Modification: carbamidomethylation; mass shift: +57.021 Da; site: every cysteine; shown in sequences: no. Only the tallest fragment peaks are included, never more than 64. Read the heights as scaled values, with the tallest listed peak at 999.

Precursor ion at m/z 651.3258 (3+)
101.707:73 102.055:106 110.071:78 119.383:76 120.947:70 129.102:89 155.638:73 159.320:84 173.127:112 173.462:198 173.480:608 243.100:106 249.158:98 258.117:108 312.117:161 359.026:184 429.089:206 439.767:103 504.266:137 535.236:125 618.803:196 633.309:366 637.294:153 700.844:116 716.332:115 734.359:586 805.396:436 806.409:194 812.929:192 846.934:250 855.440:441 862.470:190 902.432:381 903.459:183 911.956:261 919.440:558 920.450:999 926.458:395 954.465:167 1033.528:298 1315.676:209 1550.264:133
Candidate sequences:
#1 [Acetyl]-AESVAHPSVLNATEEDIK (90%)
PTMs: acetylation on the N-terminus; Monoisotopic mass: 1950.9535 Da; Explained intensity: 51%; Bonds covered: 7 of 17; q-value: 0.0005; Measured neutral mass: 1950.956 Da
Identified fragments:
- immonium E, 102.055
- immonium H, 110.071
- y1-H2O, 129.102
- b2, 243.100
- b3-H2O, 312.117
- y4, 504.266
- y5, 633.309
- b6, 637.294
- b7-H2O, 716.332
- y7, 805.396
- y16-NH3 2+, 846.934
- y16 2+, 855.440
- b9-H2O, 902.432
- y8, 919.440
- b9, 920.450
- b10, 1033.528
- y12, 1315.676

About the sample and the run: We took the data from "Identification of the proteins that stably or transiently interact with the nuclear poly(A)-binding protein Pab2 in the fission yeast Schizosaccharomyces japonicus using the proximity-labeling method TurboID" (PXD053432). Species: Schizosaccharomyces japonicus. The protease used was trypsin. Acquisition: HCD on Orbitrap Fusion.